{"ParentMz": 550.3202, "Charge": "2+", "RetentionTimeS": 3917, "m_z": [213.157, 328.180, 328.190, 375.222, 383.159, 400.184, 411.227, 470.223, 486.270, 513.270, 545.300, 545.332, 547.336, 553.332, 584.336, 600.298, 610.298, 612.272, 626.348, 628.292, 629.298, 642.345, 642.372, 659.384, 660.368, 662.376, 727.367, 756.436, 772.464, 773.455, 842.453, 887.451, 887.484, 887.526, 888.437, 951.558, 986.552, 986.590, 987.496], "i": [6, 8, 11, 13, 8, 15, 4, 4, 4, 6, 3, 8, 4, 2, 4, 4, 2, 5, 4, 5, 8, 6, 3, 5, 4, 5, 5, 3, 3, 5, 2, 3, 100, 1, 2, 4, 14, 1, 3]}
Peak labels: {"y3": 375.222, "y5": 545.332, "y6": 659.384, "y7": 772.464, "y8": 887.484, "y9": 986.552, "b2": 213.157, "b3": 328.190, "y6-NH3": 642.345, "DING internal": 400.184}
Sequence: LVDINGLDLK (0.99)
Chemical formula: C49H86N12O16
Mass error: -2.4 ppm
Backbone bonds with an ion: 6 of 9
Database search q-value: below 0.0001
Protein match: Molybdopterin dehydrogenase, FAD-binding (Fjoh_4201, A5FC65)
Position in protein: 48-57
Protein's organism: Flavobacterium johnsoniae
Precursor neutral mass: 1098.626 Da

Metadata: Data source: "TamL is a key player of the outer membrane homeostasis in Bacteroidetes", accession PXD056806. Origin (species): Flavobacterium johnsoniae. Recorded for this sample: medium: CYE medium. The protein sample was treated with trypsin for digestion. Mass spectrometer: timsTOF Pro.